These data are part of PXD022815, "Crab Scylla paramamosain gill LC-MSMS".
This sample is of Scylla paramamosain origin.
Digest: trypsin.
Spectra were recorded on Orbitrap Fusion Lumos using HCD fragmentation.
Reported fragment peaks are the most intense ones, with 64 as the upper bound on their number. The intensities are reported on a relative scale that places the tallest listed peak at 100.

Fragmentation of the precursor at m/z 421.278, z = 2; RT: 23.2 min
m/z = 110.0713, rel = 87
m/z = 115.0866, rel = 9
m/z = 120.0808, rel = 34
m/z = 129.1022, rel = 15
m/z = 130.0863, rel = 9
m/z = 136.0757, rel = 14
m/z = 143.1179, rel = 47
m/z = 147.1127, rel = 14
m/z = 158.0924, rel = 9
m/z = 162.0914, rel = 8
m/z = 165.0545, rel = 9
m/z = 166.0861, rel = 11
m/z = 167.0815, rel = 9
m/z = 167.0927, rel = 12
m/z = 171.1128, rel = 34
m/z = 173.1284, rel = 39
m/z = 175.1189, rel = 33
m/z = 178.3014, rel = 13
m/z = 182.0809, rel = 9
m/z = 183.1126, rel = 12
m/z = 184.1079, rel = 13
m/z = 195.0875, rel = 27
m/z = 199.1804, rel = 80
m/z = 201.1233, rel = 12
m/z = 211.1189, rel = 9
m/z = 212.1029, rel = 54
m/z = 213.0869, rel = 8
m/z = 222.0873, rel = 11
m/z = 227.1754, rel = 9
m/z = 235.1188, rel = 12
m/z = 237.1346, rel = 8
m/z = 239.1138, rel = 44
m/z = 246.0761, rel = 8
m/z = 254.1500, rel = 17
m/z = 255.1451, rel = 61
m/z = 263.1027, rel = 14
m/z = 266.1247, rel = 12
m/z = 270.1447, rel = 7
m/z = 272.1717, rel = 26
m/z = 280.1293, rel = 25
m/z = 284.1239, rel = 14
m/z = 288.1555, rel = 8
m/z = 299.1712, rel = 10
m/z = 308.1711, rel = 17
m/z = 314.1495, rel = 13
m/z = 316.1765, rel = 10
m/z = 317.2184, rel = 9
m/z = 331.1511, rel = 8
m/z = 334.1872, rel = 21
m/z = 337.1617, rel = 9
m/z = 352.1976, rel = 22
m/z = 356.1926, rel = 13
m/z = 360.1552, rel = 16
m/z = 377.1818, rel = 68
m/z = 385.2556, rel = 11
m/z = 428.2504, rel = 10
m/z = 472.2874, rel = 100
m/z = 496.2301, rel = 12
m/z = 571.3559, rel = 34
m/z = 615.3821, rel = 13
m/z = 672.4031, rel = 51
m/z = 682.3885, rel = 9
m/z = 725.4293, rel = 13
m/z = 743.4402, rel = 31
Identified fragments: y1 +K 147.1127, y3 +GI 317.2184, y6 +AVQ 615.3821, b2 +II 227.1754, y1-H2O 129.1022, y1-NH3 130.0863, y4-NH3 428.2504, a2 199.1804
Peptide call: IIAVQGIK
Estimated probability: 25%